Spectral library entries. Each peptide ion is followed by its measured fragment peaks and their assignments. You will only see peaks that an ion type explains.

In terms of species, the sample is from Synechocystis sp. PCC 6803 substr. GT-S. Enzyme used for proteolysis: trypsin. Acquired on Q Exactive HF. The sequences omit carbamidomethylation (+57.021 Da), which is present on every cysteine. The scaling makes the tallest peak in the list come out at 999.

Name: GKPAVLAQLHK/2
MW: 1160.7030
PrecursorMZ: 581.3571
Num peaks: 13
86.097 322 imm L/I
110.071 259 imm H
129.102 622 y1-H2O
147.112 74 y1
169.097 340 b2-NH3
186.123 356 b2
268.165 165 PAV internal
381.249 76 PAVL internal
488.800 999 y9++
596.347 154 y5
709.431 283 y6
808.495 211 y7
976.590 482 y9
Confidence: near certain